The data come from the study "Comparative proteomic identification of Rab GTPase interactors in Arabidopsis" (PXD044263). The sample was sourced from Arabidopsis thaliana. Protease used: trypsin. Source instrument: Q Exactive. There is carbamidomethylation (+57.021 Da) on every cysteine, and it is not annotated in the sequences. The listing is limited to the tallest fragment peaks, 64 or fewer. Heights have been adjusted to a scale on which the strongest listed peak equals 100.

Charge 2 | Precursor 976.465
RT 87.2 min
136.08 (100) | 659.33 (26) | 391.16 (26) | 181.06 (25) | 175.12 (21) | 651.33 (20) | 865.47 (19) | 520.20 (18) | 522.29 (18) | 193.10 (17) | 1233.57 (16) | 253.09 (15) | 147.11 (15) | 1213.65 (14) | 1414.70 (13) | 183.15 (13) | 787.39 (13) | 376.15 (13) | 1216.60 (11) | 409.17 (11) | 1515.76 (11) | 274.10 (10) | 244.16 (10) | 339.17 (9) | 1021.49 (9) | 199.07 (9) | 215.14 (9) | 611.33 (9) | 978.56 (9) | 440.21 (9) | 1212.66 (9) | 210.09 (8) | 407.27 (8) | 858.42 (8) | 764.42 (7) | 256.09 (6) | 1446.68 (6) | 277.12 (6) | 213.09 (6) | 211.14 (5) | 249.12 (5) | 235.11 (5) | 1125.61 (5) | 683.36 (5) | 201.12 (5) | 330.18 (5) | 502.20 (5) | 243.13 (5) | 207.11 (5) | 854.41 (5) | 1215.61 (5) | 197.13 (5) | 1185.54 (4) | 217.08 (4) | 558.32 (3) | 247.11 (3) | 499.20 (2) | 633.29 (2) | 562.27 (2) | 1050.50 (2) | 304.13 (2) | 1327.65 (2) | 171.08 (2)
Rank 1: ESGYTSDSFLTLEDFIK - very strong, 99%
Modifications: none; Chemical formula: C88H130N18O32; Explained intensity: 45%
Assignments:
imm(Y): 136.08
y1: 147.11
int LT-H2O: 197.13
b2-H2O: 199.07
int SF-CO: 207.11
int LT: 215.14
b2: 217.08
int SF: 235.11
int LE: 243.13
b3-H2O: 256.09
b3: 274.10
y3: 407.27
int SGYT: 409.17
b5-H2O: 520.20
y4: 522.29
y5: 651.33
y6: 764.42
y7: 865.47
y9: 1125.61
y12: 1414.70
y13: 1515.76